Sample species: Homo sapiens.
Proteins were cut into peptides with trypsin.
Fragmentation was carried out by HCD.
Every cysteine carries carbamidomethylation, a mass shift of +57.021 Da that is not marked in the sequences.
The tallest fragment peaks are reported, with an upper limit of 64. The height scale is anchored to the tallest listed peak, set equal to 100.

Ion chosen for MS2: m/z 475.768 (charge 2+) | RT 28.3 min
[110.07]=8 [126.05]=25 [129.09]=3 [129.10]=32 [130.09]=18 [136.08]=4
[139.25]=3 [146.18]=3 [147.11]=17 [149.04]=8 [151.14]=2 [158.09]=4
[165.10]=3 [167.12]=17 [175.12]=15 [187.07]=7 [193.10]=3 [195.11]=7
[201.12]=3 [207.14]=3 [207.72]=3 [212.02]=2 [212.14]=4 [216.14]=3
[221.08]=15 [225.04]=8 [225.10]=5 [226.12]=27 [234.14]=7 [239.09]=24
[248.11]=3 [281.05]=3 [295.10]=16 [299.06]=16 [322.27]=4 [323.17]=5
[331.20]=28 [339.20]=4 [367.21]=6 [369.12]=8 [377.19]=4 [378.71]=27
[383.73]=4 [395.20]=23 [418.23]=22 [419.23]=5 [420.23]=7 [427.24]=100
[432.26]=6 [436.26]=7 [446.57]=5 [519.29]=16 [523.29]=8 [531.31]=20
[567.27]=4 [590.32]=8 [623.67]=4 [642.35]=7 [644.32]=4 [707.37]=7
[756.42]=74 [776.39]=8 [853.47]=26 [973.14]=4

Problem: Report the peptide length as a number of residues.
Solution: The peptide has 9 residues.

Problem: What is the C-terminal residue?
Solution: Lysine (K)

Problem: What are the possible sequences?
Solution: PPPQISPSK
ID confidence: secure, 99%
Not ruled out: none found

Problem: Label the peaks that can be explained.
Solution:
y1-H2O+ 129.10
y1-NH3+ 130.09
y1+ 147.11
a2+ 167.12
b2+ 195.11
internal IS 201.12
y2-H2O+ 216.14
internal PQ 226.12
y2+ 234.14
internal PPQ 323.17
y3+ 331.20
y7++ 378.71
y4+ 418.23
b4+ 420.23
y8++ 427.24
internal PPQI 436.26
internal PPQIS 523.29
y5+ 531.31
y6-NH3+ 642.35
y7+ 756.42
y8+ 853.47

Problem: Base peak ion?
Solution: For m/z 427.24, the assignment is y8++: the last 8 residues (PPQISPSK), charge 2+.